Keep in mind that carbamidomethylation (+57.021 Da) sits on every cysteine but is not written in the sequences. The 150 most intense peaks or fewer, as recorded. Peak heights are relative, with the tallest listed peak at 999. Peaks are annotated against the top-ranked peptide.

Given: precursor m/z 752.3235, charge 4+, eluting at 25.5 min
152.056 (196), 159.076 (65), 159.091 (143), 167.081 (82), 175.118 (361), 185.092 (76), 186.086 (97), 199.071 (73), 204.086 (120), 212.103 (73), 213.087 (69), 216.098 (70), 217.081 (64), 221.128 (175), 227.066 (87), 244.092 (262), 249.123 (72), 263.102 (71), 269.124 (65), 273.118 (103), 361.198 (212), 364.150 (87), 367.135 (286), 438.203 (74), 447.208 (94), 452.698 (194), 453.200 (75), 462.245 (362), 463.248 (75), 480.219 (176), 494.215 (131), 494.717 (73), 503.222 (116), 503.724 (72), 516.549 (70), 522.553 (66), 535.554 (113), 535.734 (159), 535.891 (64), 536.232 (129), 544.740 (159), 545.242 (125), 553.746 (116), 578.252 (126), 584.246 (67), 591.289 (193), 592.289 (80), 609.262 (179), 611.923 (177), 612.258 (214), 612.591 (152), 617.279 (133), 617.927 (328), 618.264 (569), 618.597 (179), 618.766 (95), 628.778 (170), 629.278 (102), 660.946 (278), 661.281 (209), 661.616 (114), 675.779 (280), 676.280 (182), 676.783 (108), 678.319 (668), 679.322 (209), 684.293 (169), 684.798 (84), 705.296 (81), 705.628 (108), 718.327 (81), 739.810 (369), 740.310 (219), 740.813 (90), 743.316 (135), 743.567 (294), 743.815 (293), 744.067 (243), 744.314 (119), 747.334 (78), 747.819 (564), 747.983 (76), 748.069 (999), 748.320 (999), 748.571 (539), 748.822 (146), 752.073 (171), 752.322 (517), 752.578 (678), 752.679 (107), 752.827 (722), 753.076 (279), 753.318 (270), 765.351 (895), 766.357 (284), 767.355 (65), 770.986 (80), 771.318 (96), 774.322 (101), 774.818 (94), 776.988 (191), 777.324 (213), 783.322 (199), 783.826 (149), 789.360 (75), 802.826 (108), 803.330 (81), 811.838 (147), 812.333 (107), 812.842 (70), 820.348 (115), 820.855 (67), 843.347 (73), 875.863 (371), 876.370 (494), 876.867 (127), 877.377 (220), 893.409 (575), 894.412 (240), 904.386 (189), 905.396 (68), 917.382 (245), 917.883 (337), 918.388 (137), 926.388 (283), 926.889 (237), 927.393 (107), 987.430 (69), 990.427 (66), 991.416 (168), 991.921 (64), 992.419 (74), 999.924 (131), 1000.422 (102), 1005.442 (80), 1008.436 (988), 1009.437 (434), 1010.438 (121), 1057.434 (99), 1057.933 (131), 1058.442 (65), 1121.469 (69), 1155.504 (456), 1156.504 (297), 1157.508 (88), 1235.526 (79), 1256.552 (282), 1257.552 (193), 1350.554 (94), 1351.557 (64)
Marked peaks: y1 = 175.118; y2 = 361.198; y3 = 462.245; y4 = 591.289; y5 = 678.319; y6 = 765.351; y7 = 893.409; y7++ = 447.208; y8 = 1008.436; y9 = 1155.504; y9++ = 578.252; y10 = 1256.552; y10++ = 628.778; b3 = 367.135; b4 = 480.219; b5 = 617.279; b6 = 718.327; b7 = 789.360; b8 = 904.386; b8++ = 452.698; b9 = 1005.442; b9++ = 503.222; b10++ = 553.746; b11 = 1235.526; b11++ = 618.264; b12 = 1350.554; b12++ = 675.779; b13++ = 739.810; b14++ = 783.322; b14+++ = 522.553; b15++ = 811.838; b16++ = 875.863; b16+++ = 584.246; b17++ = 926.388; b17+++ = 617.927; b18++ = 999.924; b19++ = 1057.434; b19+++ = 705.296; b20++ = 1121.469; b20+++ = 747.983; b21+++ = 776.988; y6-H2O = 747.334; y6-NH3 = 748.320; y7-H2O++ = 438.203; y8-H2O = 990.427; y8-NH3 = 991.416; y11-NH3++ = 684.293; y14-NH3++ = 820.348; b9-H2O = 987.430; b9-H2O++ = 494.215; b10-H2O++ = 544.740; b11-H2O++ = 609.262; b14-H2O++ = 774.322; b15-H2O++ = 802.826; b17-H2O++ = 917.382; b17-NH3++ = 917.883; parent-H2O++++ = 747.819; parent-NH3++++ = 748.069; parent++++ = 752.322; int GQ = 186.086; int DT-H2O = 199.071; int QS = 216.098; int DT = 217.081; int TF-CO = 221.128; int DQ = 244.092; int TF = 249.123; int FD = 263.102; int QSG = 273.118; int TFD = 364.150; imm(W) = 159.091; b8++ 13C = 453.200; y3 13C = 463.248; b9-H2O++ 13C = 494.717; b9++ 13C = 503.724; b10-H2O++ 13C = 545.242; y4 13C = 592.289; b11++ 13C = 618.766; y10++ 13C = 629.278; b12++ 13C = 676.280; b12++ 13C2 = 676.783; y5 13C = 679.322; y11-NH3++ 13C = 684.798; b19+++ 13C = 705.628; b13++ 13C = 740.310; b13++ 13C2 = 740.813; parent++++ 13C = 752.578; parent++++ 13C2 = 752.827; parent++++ 13C3 = 753.076; y6 13C = 766.357; y6 13C2 = 767.355; b14-H2O++ 13C = 774.818; b21+++ 13C = 777.324; b14++ 13C = 783.826; b15-H2O++ 13C = 803.330; b15++ 13C = 812.333; y14-NH3++ 13C = 820.855; b16++ 13C = 876.370; b16++ 13C2 = 876.867; b16++ 13C3 = 877.377; y7 13C = 894.412; b8 13C = 905.396; b17-NH3++ 13C = 918.388; b17++ 13C = 926.889; b17++ 13C2 = 927.393; y8-NH3 13C = 992.419; b18++ 13C = 1000.422; y8 13C = 1009.437; y8 13C2 = 1010.438; b19++ 13C = 1057.933; b19++ 13C2 = 1058.442; y9 13C = 1156.504; y9 13C2 = 1157.508; y10 13C = 1257.552; b12 13C = 1351.557
Sequence: DNHIHTADTTEDQSGQTFDQSSETWR
P(correct): 99%
Competing matches: -
Mods: none
Calculated monoisotopic mass: 3005.2660 Da
Mass error: -0.4 ppm
Matched intensity: 82%
Backbone bonds with an ion: 23 of 25
Order not fixed by the main ion series: D1-H3

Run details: Protease for the digest: trypsin. The peptide ions were fragmented by HCD.